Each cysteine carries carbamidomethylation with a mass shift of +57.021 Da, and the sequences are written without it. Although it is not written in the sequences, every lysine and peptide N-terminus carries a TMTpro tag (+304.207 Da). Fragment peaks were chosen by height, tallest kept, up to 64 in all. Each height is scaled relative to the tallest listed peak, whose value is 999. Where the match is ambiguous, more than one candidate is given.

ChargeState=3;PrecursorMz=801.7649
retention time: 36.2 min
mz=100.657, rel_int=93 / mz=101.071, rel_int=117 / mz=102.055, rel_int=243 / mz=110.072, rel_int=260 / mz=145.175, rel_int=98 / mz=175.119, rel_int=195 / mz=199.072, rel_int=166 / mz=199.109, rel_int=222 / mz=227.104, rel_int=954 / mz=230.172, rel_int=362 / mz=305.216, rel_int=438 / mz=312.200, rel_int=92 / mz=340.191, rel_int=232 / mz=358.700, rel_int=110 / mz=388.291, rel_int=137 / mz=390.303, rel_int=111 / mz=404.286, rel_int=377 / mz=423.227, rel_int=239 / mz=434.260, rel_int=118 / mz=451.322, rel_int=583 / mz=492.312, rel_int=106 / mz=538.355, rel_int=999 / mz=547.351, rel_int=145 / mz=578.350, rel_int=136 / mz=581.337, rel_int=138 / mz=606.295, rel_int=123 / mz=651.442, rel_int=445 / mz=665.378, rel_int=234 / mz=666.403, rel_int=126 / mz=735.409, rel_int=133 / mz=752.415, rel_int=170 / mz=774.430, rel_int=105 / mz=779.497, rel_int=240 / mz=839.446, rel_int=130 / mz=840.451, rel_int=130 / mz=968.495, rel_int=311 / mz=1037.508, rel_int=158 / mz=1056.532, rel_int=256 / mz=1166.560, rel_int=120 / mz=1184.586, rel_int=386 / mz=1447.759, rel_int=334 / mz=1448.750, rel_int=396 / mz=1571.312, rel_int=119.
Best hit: VSSSSSESEPELTQLSK
Chance of being right: 0.99
Alternative assignments: nothing close
Modified residues: only the fixed ones; Monoisotopic mass: 2402.2674 Da; Precursor mass error: +2.3 ppm; Matched intensity: 48%; Bonds covered: 10 of 16; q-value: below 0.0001; Source protein: Ankyrin-2 (Ank2, Q8C8R3)
Identified fragments:
101.071: imm. Q
102.055: imm. E
305.216: tag ion
340.191: internal-PEL
404.286: b1
451.322: y1
538.355: y2
578.350: b3
651.442: y3
665.378: b4
752.415: b5
779.497: y4
839.446: b6
840.451: b6 isotope
968.495: b7
1037.508: b8-H2O
1166.560: b9-H2O

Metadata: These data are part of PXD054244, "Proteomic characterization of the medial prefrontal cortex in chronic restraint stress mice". Organism of origin: Mus musculus. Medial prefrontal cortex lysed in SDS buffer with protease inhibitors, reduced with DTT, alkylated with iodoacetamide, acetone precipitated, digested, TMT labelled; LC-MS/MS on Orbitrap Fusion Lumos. Sample conditions: material: medial prefrontal cortex. The protein sample was treated with trypsin for digestion. The peptides were measured on Orbitrap Fusion Lumos.